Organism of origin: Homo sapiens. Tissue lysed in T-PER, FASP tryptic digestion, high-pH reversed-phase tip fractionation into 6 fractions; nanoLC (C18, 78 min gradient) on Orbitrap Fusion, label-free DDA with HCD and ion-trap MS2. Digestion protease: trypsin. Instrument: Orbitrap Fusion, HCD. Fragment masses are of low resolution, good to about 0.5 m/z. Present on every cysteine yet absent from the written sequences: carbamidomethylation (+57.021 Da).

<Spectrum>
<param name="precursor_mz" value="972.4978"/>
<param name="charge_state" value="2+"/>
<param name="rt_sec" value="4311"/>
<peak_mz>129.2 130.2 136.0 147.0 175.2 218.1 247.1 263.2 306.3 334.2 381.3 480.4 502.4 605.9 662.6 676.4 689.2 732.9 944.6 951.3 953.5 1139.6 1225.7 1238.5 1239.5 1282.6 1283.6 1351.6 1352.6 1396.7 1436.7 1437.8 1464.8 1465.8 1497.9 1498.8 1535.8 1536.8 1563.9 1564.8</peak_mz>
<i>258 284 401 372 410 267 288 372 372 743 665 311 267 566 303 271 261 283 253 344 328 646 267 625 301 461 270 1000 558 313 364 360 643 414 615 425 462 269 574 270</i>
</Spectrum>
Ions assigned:
ion	m/z
y1 +K	147.0
y2 +A	218.1
y3 +Y	381.3
y4 +V	480.4
y11	1225.7
y12 +G	1282.6
y13 +N	1396.7
y14 +T	1497.9
b2 +FW	334.2
b5 +ITN	662.6
b10	1139.6
b11 +V	1238.5
b12 +L	1351.6
b13 +I	1464.8
b14 +V	1563.9
y1-H2O	129.2
y1-NH3	130.2
a2	306.3
Y immonium	136.0
b11 13C	1239.5
y12 13C	1283.6
b12 13C	1352.6
b13 13C	1465.8
y14 13C	1498.8
b14 13C	1564.8
Best candidate: FWITNGPDADVLIVYAK with a sodium ion in place of a proton (+21.982 Da) (unlocalised)
Confidence: 0.90